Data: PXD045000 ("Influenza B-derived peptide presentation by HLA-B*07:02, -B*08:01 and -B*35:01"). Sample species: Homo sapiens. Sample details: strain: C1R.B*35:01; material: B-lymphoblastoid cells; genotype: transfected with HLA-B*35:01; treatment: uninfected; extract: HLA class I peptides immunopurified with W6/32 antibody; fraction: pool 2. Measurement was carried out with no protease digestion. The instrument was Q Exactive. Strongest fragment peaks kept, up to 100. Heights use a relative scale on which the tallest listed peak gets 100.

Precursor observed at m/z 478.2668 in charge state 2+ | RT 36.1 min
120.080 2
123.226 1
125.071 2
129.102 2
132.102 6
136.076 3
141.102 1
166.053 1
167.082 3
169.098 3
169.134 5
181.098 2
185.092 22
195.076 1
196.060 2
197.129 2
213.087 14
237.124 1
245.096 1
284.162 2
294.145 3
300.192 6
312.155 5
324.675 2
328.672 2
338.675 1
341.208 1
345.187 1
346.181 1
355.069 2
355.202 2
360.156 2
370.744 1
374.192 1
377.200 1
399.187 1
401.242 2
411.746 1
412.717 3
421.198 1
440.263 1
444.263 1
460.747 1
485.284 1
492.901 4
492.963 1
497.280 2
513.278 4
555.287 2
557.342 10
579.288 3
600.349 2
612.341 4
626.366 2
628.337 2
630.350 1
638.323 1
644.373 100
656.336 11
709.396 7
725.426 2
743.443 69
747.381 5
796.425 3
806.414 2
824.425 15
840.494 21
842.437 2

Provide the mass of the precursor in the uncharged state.
From (m/z − 1.00728) × 2 we get 954.519 Da.

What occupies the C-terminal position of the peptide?
The residue is leucine or isoleucine (L/I).

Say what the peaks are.
y1 +L	132.102
y3 +PA	300.192
y4 +T	401.242
y5 +R	557.342
y6 +S	644.373
y7 +V	743.443
y8 +P	840.494
b2 +DP	213.087
b3 +V	312.155
b4 +S	399.187
b5 +R	555.287
b6 +T	656.336
b6^2	328.672
b7^2 +P	377.200
b8 +A	824.425
b8^2	412.717
y6-18	626.366
y7-18	725.426
y8-18^2	411.746
b2-18	195.076
b3-18	294.145
b6-18	638.323
b8-18	806.414
a2	185.092
a3	284.162
int(PA-28)	141.102
int(PA)	169.098
int(PV-28)	169.134
int(PV)	197.129
int(SRT)	345.187
int(PVSR)	440.263

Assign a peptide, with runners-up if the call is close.
1. DPVSRTPAL (0.99)

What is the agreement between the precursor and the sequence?
With a calculated m/z of 478.2640, the error comes to +5.9 ppm.

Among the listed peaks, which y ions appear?
y1, y3, y4, y5, y6, y7 and y8.

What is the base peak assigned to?
It is y6 at m/z 644.373: the last 6 residues (SRTPAL), charge 1+.